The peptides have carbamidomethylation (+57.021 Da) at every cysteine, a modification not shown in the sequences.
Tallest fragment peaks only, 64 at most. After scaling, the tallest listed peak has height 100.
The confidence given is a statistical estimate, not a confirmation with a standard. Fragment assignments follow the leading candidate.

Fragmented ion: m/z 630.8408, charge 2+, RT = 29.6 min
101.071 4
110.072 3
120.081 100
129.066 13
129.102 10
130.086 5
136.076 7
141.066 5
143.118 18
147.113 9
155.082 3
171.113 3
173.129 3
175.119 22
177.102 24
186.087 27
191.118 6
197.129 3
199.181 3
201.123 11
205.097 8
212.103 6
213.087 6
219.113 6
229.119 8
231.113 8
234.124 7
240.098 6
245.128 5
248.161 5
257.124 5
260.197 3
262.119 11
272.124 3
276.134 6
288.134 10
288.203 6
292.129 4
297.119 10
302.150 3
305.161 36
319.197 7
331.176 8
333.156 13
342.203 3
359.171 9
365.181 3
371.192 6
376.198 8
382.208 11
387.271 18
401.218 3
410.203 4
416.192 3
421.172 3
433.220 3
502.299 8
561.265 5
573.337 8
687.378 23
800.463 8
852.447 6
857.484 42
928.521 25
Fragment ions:
- y1, 175.119
- y2, 288.203
- y3, 387.271
- y4, 502.299
- y5, 573.337
- y6, 687.378
- y7, 800.463
- y8, 857.484
- y9, 928.521
- b2, 129.066
- b3, 186.087
- b4, 333.156
- a2, 101.071
- a4, 305.161
- int GL-CO, 143.118
- int GL, 171.113
- int GF-CO, 177.102
- int FA-CO, 191.118
- int GF, 205.097
- int FA, 219.113
- int GGF, 262.119
- int GFA, 276.134
- imm. F, 120.081
ID: AGGFAGLNADVLR
Certainty: 99%
Modifications: none
Chemical formula: C55H89N17O17
Calculated mass: 1259.6622 Da
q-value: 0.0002
Precursor neutral mass: 1259.667 Da

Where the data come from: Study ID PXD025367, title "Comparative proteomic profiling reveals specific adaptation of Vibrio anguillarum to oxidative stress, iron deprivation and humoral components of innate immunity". Source species: Vibrio anguillarum. Protease for the digest: trypsin. These are HCD spectra acquired on Q Exactive.